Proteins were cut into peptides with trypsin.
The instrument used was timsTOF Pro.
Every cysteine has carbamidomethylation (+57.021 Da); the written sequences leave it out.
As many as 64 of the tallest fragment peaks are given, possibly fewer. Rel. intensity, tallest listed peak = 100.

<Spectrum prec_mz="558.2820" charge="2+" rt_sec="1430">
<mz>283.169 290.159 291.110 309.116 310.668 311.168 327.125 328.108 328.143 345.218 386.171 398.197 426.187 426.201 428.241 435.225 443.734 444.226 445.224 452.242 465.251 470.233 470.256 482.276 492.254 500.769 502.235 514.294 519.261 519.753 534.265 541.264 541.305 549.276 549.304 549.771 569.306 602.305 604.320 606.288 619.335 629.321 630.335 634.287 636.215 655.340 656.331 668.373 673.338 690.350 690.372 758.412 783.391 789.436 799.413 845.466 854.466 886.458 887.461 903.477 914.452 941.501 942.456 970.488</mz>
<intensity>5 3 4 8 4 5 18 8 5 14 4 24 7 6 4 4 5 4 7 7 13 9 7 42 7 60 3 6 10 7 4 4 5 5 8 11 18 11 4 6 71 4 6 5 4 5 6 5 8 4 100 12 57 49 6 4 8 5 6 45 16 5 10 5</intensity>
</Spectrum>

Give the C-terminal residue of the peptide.
Arginine, symbol R.

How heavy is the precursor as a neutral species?
From (m/z − 1.00728) × 2 we get 1114.549 Da.

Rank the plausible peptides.
DPNVAHHLGR - firm

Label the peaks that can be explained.
309.12 = b3-18, 311.17 = int. PNV, 327.13 = b3, 345.22 = y3, 386.17 = b7^2, 398.20 = a4, 426.19 = b4, 443.73 = y8-17^2, 445.22 = int. VAHH, 452.24 = y8^2, 465.25 = y4-17, 482.28 = y4, 492.25 = y9-17^2, 500.77 = y9^2, 519.26 = int. PNVAH, 549.28 = precursor-18^2, 549.77 = precursor-17^2, 602.31 = y5-17, 606.29 = a6, 619.34 = y5, 634.29 = b6, 673.34 = y6-17, 690.37 = y6, 789.44 = y7, 886.46 = y8-17, 903.48 = y8

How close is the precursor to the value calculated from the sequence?
The calculated m/z is 558.2889, so the error is -12.3 ppm.

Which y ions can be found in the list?
y3, y4, y5, y6, y7, y8 and y9.

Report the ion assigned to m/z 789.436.
The peak at m/z 789.436 is y7: the last 7 residues (VAHHLGR), charge 1+.